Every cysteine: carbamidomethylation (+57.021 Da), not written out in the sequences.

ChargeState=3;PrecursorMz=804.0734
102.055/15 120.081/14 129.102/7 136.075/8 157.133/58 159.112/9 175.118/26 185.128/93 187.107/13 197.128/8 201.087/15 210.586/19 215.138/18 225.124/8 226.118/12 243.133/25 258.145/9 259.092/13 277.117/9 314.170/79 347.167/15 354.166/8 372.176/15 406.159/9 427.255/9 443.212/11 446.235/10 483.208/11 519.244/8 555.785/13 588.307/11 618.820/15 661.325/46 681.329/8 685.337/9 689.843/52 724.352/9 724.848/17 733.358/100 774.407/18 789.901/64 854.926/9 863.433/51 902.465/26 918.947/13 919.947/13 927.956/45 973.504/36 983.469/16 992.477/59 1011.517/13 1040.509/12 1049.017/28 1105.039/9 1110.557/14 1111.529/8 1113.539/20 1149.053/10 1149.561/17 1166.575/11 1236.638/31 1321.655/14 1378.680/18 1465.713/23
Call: LAELEEFISGPNHAQISQVGDR
Match probability: 99%
Formula: C104H164N30O36
Theoretical neutral mass: 2409.1925 Da
Error: +2.5 ppm
Backbone bonds with an ion: 18 of 21
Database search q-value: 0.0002
Precursor neutral mass: 2409.198 Da
Order not shown by the fragments: P11-N12, S17-Q18, G20-D21
Peak labels: y1 at 175.118 | y3 at 347.167 | y4 at 446.235 | y6 at 661.325 | y7 at 774.407 | y8 at 902.465 | y9 at 973.504 | y10 at 1110.557 | y10++ at 555.785 | y12 at 1321.655 | y13 at 1378.680 | y13++ at 689.843 | y14 at 1465.713 | y14++ at 733.358 | y15++ at 789.901 | y16++ at 863.433 | y17++ at 927.956 | y18++ at 992.477 | y19++ at 1049.017 | y20++ at 1113.539 | y21++ at 1149.053 | b2 at 185.128 | b3 at 314.170 | b4 at 427.255 | b6 at 685.337 | y13-NH3++ at 681.329 | y14-H2O++ at 724.352 | y14-NH3++ at 724.848 | y16-NH3++ at 854.926 | y18-H2O++ at 983.469 | y19-NH3++ at 1040.509 | a2 at 157.133 | int(AE) at 201.087 | int(EL-CO) at 215.138 | int(EL-H2O) at 225.124 | int(EL) at 243.133 | int(ISG) at 258.145 | int(EE) at 259.092 | int(EF) at 277.117 | int(ELE-H2O) at 354.166 | int(ELE) at 372.176 | int(EEF) at 406.159 | int(AELE) at 443.212 | int(LEEF) at 519.244 | immonium E at 102.055 | immonium F at 120.081 | y21++ 13C at 1149.561

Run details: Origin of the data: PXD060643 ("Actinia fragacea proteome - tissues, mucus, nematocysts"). The sample is from Actinia fragacea. Conditions of this sample: material: nematocysts; extract: SDT buffer protein extract, trypsin digest. Cleaved with trypsin. Mass spectrometer: Q Exactive HF.